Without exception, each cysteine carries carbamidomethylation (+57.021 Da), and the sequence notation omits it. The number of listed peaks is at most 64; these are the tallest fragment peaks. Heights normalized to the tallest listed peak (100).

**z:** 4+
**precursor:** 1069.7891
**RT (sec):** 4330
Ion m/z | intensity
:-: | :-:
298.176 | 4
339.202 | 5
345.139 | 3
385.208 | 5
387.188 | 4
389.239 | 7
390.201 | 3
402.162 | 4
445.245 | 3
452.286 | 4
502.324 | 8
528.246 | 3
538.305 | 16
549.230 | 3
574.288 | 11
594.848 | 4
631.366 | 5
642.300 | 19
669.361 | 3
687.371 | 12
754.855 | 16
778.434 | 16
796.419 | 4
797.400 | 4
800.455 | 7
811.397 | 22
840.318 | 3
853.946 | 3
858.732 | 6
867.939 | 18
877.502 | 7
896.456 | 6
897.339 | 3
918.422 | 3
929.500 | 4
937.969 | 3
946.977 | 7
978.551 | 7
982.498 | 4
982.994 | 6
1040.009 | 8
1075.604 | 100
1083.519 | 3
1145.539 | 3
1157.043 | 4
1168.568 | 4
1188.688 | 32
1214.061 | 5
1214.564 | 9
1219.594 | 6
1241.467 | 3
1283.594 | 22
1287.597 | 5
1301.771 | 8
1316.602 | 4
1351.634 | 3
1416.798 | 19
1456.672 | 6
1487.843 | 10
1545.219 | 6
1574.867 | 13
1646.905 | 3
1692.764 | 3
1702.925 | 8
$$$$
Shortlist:
* VGIDKM(ox)EEHLDPGALLGTADSM(ox)NFGASADILPTVFEILEK - 0.99
Modified residues: oxidation on M6 and oxidation on M22
Precursor mass error: +7.2 ppm
Share of listed intensity explained: 88%
Backbone bonds with an ion: 28 of 39
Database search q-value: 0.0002
Observed mass: 4275.127 Da
Order taken from the database: V1-D4, K5-E8, P12-A14, G25-A26, L38-K40
Fragment ions: [(389.24, "y3"), (502.32, "y4"), (631.37, "y5"), (778.43, "y6"), (877.50, "y7"), (978.55, "y8"), (1075.60, "y9"), (538.31, "y9++"), (1188.69, "y10"), (594.85, "y10++"), (1301.77, "y11"), (1416.80, "y12"), (1487.84, "y13"), (1574.87, "y14"), (1702.93, "y16"), (385.21, "b4"), (918.42, "b8"), (528.25, "b9++"), (1168.57, "b10"), (1283.59, "b11"), (642.30, "b11++"), (754.86, "b14++"), (811.40, "b15++"), (867.94, "b16++"), (896.46, "b17++"), (946.98, "b18++"), (982.50, "b19++"), (1040.01, "b20++"), (1083.52, "b21++"), (1157.04, "b22++"), (1214.06, "b23++"), (1287.60, "b24++"), (858.73, "b24+++"), (1351.63, "b26++"), (1219.59, "b11-CH4SO"), (937.97, "b18-H2O++"), (298.18, "int(PTV)"), (339.20, "int(PGAL)"), (345.14, "int(GTAD)"), (387.19, "int(SADI)"), (390.20, "int(FEI)"), (445.25, "int(PTVF)"), (452.29, "int(PGALL)"), (574.29, "int(PTVFE)"), (687.37, "int(PTVFEI)"), (982.99, "b19++ 13C"), (1214.56, "b23++ 13C")]

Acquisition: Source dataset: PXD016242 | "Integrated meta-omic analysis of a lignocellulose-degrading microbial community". Sample conditions: organism: SEM1b microbial consortium (Ruminiclostridium thermocellum, Coprothermobacter proteolyticus, Methanothermobacter thermautotrophicus and others); material: cells from culture; medium: spruce cellulose medium; time: 23 h. Enzymatic digestion was performed using trypsin. Acquired on Q Exactive with HCD.